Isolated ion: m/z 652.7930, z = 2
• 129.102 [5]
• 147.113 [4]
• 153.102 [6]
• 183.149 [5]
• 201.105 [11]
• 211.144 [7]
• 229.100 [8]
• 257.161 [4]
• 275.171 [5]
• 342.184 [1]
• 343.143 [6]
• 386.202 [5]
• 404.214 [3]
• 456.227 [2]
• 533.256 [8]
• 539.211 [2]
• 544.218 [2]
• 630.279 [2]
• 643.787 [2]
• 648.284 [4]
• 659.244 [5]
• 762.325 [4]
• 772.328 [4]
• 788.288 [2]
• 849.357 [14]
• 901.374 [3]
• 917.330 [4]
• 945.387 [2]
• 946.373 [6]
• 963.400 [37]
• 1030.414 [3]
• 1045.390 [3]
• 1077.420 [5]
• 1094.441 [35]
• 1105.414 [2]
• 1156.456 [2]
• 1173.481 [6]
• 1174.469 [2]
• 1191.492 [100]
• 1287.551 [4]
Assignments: [(147.113, "y1 +K"), (275.171, "y2 +Q"), (404.214, "y3 +E"), (533.256, "y4 +E"), (648.284, "y5 +D"), (762.325, "y6 +N"), (849.357, "y7 +S"), (963.400, "y8 +N"), (1094.441, "y9 +M"), (1191.492, "y10 +P"), (211.144, "b2 +IP"), (342.184, "b3 +M"), (456.227, "b4 +N"), (772.328, "b7 +SND"), (901.374, "b8 +E"), (1030.414, "b9 +E"), (129.102, "y1-H2O"), (257.161, "y2-H2O"), (386.202, "y3-H2O"), (630.279, "y5-H2O"), (945.387, "y8-H2O"), (946.373, "y8-NH3"), (1077.420, "y9-NH3"), (539.211, "y9-NH3++"), (1173.481, "y10-H2O"), (1174.469, "y10-NH3"), (183.149, "a2"), (643.787, "p-H2O++"), (201.105, "internal PM-CO"), (229.100, "internal PM"), (343.143, "internal PMN"), (544.218, "internal PMNSN"), (659.244, "internal PMNSND")]
Top candidate: IPMNSNDEEQK - 0.99
Mods: none
Molecular formula: C52H85N15O22S
Calculated monoisotopic mass: 1303.5714 Da
Precursor mass error: +0.0 ppm
Matched intensity: 93%
Bond coverage: 10 of 10
Protein's organism: Staphylococcus aureus

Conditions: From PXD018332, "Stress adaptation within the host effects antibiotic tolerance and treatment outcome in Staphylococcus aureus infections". Organism: Staphylococcus aureus. Sample conditions: extract: insoluble protein fraction, trypsin digest. Enzyme: trypsin. MS/MS acquired on Q Exactive.